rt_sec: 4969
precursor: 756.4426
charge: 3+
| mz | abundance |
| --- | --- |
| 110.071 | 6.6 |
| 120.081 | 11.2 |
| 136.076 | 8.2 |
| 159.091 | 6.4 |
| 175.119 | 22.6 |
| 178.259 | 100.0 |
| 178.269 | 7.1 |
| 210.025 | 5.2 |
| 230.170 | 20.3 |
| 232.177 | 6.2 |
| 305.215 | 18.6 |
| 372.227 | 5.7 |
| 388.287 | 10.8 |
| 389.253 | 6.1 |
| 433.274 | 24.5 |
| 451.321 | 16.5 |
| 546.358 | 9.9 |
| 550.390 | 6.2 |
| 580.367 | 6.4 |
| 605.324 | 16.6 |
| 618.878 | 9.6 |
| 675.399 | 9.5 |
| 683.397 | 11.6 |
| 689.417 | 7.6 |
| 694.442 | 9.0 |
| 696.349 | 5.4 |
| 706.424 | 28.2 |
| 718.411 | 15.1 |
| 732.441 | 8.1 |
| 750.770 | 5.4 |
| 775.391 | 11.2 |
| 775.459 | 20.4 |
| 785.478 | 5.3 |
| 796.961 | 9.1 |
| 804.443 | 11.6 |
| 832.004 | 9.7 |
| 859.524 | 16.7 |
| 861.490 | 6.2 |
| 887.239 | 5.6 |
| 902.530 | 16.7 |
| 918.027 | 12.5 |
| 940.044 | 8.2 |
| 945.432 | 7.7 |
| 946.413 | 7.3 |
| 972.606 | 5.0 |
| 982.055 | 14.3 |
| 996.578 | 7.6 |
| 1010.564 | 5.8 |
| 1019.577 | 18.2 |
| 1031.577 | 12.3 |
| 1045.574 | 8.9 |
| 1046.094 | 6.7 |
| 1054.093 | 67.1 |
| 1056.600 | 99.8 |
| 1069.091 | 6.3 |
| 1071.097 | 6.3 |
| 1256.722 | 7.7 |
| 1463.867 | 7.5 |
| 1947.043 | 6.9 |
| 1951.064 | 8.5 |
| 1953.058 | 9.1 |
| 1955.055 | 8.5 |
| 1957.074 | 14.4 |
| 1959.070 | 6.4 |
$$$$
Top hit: (+304.21)-QLEEK(+304.21)EALISQ(+0.98)LTR
Chance of being right: 98%
Elemental formula: C87[13C]14H173N21[15N]4O32; Theoretical neutral mass: 2266.3030 Da; Error: +1.3 ppm; Backbone bonds with an ion: 11 of 13; Protein's organism: Mus musculus; Precursor neutral mass: 2266.306 Da
Fragment ions: 175.119 (y1), 389.253 (y3), 605.324 (y5), 718.411 (y6), 902.530 (y8), 1031.577 (y9), 1463.867 (y10), 732.441 (y10(2+)), 796.961 (y11(2+)), 861.490 (y12(2+)), 918.027 (y13(2+)), 433.274 (b1), 546.358 (b2), 675.399 (b3), 804.443 (b4), 618.878 (b5(2+)), 683.397 (b6(2+)), 775.459 (b8(2+)), 832.004 (b9(2+)), 940.044 (b11(2+)), 996.578 (b12(2+)), 372.227 (y3-NH3), 750.770 (prec-NH3(3+)), 305.215 (intact tag)

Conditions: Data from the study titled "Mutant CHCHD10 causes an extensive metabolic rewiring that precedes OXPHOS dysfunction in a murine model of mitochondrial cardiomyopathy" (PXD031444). organism=Mus musculus. Cleavage enzyme: trypsin. Note that the data were acquired on Orbitrap Fusion Lumos with HCD fragmentation.